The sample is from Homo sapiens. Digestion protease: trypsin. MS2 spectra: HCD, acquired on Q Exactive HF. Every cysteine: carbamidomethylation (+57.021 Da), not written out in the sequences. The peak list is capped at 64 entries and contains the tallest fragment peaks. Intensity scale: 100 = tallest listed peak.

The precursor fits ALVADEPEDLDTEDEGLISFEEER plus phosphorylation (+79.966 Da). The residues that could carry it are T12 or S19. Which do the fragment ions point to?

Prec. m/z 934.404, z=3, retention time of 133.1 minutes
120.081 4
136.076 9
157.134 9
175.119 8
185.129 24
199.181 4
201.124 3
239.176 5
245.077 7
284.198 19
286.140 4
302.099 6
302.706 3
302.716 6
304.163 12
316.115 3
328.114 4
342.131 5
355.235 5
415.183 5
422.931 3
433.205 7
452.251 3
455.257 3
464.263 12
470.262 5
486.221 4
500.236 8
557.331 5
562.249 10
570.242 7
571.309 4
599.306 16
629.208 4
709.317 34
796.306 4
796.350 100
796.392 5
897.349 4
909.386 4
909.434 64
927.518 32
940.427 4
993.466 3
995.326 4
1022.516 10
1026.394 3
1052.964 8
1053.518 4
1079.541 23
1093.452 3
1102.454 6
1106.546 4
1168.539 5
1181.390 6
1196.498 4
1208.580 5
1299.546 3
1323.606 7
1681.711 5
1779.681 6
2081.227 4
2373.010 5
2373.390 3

ALVADEPEDLDT[Phospho]EDEGLISFEEER, with T12 as the site. The assignment to T12 agrees with y6 at 796.350, y7 at 909.434 and y9 at 1079.541, while the assignment to S19 does not.

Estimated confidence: 0.99
Annotated peaks: y1 (175.119); y2 (304.163); y3 (433.205); y4 (562.249); y5 (709.317); y6 (796.350); y7 (909.434); y8 (1022.516); y9 (1079.541); y10 (1208.580); y11 (1323.606); b2 (185.129); b3 (284.198); b4 (355.235); b5 (470.262); b6 (599.306); b9 (940.427); b10 (1053.518); b11 (1168.539); b16 (1779.681); y18-H3PO4++ (1052.964); y18-NH3++ (1093.452); b5-H2O (452.251); b16-H3PO4 (1681.711); a2 (157.134); a6 (571.309); int IS (201.124); int DE (245.077); int VAD (286.140); int DEG (302.099); int ADE (316.115); int DEP (342.131); int VADE (415.183); int PEDLD (570.242); immonium F (120.081)